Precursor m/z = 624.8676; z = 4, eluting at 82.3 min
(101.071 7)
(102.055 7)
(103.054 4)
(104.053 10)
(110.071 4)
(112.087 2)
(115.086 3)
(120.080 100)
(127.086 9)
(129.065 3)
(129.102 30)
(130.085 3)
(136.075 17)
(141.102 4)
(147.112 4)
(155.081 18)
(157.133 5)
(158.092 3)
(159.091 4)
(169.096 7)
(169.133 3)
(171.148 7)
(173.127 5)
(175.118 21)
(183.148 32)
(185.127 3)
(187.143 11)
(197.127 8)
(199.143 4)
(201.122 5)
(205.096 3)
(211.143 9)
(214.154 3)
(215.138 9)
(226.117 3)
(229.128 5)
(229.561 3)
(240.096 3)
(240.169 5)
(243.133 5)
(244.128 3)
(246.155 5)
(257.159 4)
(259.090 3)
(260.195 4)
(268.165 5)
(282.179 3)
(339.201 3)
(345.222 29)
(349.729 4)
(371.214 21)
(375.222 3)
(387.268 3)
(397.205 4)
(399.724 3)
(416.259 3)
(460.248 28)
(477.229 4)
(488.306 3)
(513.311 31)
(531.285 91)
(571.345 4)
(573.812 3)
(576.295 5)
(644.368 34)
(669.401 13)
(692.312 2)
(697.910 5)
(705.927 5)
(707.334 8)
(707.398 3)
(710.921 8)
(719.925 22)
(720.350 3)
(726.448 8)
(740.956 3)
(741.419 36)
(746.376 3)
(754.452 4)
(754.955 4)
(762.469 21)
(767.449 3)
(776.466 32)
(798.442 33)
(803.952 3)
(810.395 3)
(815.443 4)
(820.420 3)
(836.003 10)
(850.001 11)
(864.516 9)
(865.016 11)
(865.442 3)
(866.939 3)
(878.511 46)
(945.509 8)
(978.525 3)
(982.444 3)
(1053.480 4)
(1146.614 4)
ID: VVLREAGFLRPVTIFGPIADVAR [confident]
PTMs: none
Monoisotopic mass: 2495.4376 Da
Share of listed intensity explained: 70%
Bond coverage: 13 of 22
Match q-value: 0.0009
Source protein: Tight junction protein 1 (TJP1, Q07157)
Taxon: Homo sapiens
Observed mass: 2495.441 Da
Order not fixed by the main ion series: L3-R10, P11-V12
Peaks accounted for: [(120.080, "immonium F"), (531.285, "y5"), (878.511, "b16^2"), (741.419, "y7"), (644.368, "y6"), (798.442, "y8"), (183.148, "internal PI-CO"), (776.466, "b14^2"), (345.222, "y3"), (460.248, "y4"), (719.925, "b13^2"), (175.118, "y1"), (371.214, "y7^2"), (155.081, "internal GP"), (669.401, "b12^2"), (850.001, "b15^2"), (187.143, "internal TI-CO"), (127.086, "internal GP-CO"), (215.138, "internal TI"), (211.143, "internal PI"), (197.127, "internal PV"), (710.921, "b13-H2O^2"), (945.509, "y9"), (102.055, "immonium E"), (101.071, "internal AG-CO"), (171.148, "a2"), (246.155, "y2"), (268.165, "internal GPI"), (157.133, "internal IA-CO"), (173.127, "internal VT-CO"), (229.128, "y2-NH3"), (201.122, "internal VT"), (199.143, "b2"), (397.205, "internal PIAD"), (571.345, "b10^2"), (169.133, "internal PV-CO"), (205.096, "internal GF"), (158.092, "y1-NH3"), (129.065, "internal AG"), (185.127, "internal IA"), (399.724, "y8^2"), (282.179, "internal PIA"), (339.201, "internal GPIA"), (112.087, "immonium R-NH3")]
Another precursor seems to contribute: KTDFEVFDALMVDSQK (3+), giving y1 147.112, y4 477.229, y5 576.295, y6 707.334, b6 720.350, y7 820.420, b8 982.444, b9 1053.480

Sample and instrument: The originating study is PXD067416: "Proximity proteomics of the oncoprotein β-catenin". The biological material was derived from Homo sapiens. Transfected 293T cells were labelled with biotin, lysed in RIPA buffer, and biotinylated proteins were captured on streptavidin beads and digested on-bead with trypsin. Peptides were run on nano-LC C18 (60 min) with Orbitrap Velos Pro data-dependent CID. Sample details: strain: HEK293T; material: cells, streptavidin pull-down of biotinylated proteins; treatment: biotin; dose: 500 µM biotin; time: 3 h biotin labelling; medium: DMEM with 10% fetal bovine serum. The digestion used trypsin. Tandem mass spectra were obtained on LTQ Orbitrap Velos by means of HCD fragmentation.